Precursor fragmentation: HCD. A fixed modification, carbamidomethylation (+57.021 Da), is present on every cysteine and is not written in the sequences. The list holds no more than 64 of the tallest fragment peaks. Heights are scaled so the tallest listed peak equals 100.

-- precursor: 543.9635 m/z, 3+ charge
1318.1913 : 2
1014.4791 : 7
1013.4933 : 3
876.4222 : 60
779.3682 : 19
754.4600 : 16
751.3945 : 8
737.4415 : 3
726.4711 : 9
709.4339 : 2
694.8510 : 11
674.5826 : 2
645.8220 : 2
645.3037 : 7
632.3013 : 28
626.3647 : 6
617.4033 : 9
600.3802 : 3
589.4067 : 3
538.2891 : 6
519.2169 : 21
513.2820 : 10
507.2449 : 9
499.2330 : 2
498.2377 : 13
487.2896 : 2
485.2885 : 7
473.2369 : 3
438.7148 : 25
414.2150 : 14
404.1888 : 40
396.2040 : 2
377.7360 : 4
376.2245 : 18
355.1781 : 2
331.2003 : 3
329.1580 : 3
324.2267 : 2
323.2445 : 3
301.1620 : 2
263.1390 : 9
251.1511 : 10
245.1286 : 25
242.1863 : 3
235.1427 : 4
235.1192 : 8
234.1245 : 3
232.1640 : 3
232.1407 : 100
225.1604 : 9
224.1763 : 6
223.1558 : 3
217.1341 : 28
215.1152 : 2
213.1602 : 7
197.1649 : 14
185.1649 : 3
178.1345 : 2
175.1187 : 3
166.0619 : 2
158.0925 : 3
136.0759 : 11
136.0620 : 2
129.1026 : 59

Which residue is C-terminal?
It is arginine (R).

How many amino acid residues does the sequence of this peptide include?
Its length is 14 residues.

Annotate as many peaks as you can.
175.1187: y1 | 232.1407: y2 | 404.1888: y4 | 519.2169: y5 | 632.3013: y6 | 779.3682: y7 | 876.4222: y8 | 438.7148: y8^2+ | 507.2449: y9^2+ | 694.8510: y12^2+ | 751.3945: y13^2+ | 242.1863: b2 | 617.4033: b5 | 754.4600: b6 | 377.7360: b6^2+ | 158.0925: y1-NH3 | 215.1152: y2-NH3 | 329.1580: y3-H2O | 498.2377: y9-H2O^2+ | 224.1763: b2-H2O | 225.1604: b2-NH3 | 323.2445: b3-H2O | 324.2267: b3-NH3 | 487.2896: b4-NH3 | 600.3802: b5-NH3 | 737.4415: b6-NH3 | 589.4067: a5 | 726.4711: a6 | 538.2891: precursor-NH3^3+ | 185.1649: LV-CO internal | 213.1602: LV internal | 217.1341: PF-CO internal | 223.1558: IH-CO internal | 235.1192: HP internal | 235.1427: VY-CO internal | 245.1286: PF internal | 251.1511: IH internal | 263.1390: VY internal | 376.2245: LVY internal | 414.2150: YIH internal | 473.2369: PFID internal | 513.2820: VYIH internal | 136.0759: Imm-Y

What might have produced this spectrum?
KLVYIHPFIDGN(+0.98)GR
Confidence: 99%
Could also be: n/a

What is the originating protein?
Protein adenylyltransferase FICD (FICD, Q9BVA6), residues 358 to 371.

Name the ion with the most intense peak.
mz=232.1407; ion=y2; description=the last 2 residues (GR), charge 1+